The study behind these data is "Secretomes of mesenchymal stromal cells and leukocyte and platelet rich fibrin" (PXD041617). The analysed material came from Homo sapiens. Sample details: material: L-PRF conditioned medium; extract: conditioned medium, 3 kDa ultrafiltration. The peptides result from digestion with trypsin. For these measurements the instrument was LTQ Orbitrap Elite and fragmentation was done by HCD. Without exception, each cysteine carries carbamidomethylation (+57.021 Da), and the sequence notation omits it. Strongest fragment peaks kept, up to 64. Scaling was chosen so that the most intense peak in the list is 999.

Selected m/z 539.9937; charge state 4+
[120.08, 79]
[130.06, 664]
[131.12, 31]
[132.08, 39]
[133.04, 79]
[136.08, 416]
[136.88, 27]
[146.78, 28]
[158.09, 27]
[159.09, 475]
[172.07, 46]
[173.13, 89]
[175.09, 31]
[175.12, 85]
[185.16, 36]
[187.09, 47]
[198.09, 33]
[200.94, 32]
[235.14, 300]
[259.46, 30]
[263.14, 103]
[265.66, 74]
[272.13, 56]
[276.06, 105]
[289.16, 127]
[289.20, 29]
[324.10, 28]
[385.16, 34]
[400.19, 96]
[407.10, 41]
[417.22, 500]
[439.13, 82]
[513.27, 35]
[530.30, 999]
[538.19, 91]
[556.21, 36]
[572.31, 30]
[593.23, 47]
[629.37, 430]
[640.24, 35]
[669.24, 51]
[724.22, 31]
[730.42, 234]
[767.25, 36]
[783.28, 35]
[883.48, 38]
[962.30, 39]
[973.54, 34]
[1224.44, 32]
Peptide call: VYCDMNTENGGWTVIQNR (0.99)
Elemental formula: C90H137N27O31S2; Monoisotopic mass: 2155.9415 Da; Explained intensity: 74%; Species: Homo sapiens; Order not fixed by the main ion series: V1-Y2, C3-D4, T7-W12
Assignments: 175.12 [y(1)], 289.16 [y(2)], 417.22 [y(3)], 530.30 [y(4)], 265.66 [y(4)++], 629.37 [y(5)], 730.42 [y(6)], 263.14 [b(2)], 538.19 [b(4)], 669.24 [b(5)], 783.28 [b(6)], 158.09 [y(1)-NH3], 272.13 [y(2)-NH3], 400.19 [y(3)-NH3], 513.27 [y(4)-NH3], 235.14 [a(2)], 172.07 [internal NG], 276.06 [internal CD], 324.10 [internal YC], 407.10 [internal CDM], 439.13 [internal YCD], 133.04 [immonium C(cam)], 136.08 [immonium Y], 159.09 [immonium W]